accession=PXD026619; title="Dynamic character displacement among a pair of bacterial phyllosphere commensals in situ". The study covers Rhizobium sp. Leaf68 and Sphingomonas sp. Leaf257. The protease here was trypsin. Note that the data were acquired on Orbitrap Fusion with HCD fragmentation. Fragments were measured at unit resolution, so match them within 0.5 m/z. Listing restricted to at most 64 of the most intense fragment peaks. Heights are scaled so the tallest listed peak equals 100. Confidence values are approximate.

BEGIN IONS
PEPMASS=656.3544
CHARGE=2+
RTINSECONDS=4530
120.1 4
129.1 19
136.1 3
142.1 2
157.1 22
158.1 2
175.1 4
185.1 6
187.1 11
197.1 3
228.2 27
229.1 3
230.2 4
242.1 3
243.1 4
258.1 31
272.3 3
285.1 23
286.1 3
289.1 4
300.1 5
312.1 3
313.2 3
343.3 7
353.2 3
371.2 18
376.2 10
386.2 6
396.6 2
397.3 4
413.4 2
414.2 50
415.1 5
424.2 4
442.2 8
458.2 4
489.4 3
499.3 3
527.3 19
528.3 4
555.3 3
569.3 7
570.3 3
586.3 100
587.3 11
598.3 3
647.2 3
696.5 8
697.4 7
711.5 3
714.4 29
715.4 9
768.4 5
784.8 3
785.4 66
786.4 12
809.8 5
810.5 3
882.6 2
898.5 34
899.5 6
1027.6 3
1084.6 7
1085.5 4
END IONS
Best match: (carb)-LAGEIAQPISNR, possible, 45%; (carb)-LAGEIAQPLSNR, possible, 45%
Observed mass: 1310.694 Da
Annotation (first sequence): 129.1 a1, 157.1 b1, 175.1 y1, 228.2 b2, 285.1 b3, 289.1 y2, 376.2 y3, 386.2 a4, 414.2 b4, 415.1 b4 isotope, 489.4 y4, 499.3 a5, 527.3 b5, 528.3 b5 isotope, 586.3 y5, 587.3 y5 isotope, 598.3 b6, 696.5 y6-H2O, 714.4 y6, 715.4 y6 isotope, 768.4 y7-NH3, 785.4 y7, 786.4 y7 isotope, 898.5 y8, 899.5 y8 isotope, 1027.6 y9, 1084.6 y10, 1085.5 y10 isotope